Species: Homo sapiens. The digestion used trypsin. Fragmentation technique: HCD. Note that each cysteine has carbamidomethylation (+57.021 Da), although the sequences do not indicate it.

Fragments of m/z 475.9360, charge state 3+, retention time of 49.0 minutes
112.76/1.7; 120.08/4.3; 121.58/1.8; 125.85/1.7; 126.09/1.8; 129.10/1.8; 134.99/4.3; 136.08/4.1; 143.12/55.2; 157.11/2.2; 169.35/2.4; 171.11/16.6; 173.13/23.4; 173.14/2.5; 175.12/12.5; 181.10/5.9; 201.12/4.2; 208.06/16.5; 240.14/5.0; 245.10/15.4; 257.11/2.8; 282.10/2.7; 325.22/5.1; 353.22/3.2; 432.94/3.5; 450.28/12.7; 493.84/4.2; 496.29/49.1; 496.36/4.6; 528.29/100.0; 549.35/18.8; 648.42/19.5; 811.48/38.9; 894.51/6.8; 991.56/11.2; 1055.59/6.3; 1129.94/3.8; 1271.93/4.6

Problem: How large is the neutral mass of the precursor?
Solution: 1424.786 Da, the result of (m/z minus 1.00728) times 3.

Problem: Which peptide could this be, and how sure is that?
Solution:
1. GLSLPM[Oxidation]YVVFKR | 99%

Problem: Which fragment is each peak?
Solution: 175.12 [y1 +R], 450.28 [y3 +FK], 549.35 [y4 +V], 648.42 [y5 +V], 811.48 [y6 +Y], 528.29 [y8++ +PM[Oxidation]], 171.11 [b2 +GL], 157.11 [y1-H2O], 894.51 [y7-CH4SO], 991.56 [y8-CH4SO], 496.29 [y8-CH4SO++], 240.14 [b3-H2O], 353.22 [b4-H2O], 143.12 [a2], 173.13 [internal-LS-CO], 201.12 [internal-LS], 245.10 [internal-PM[Oxidation]], 120.08 [imm. F], 136.08 [imm. Y]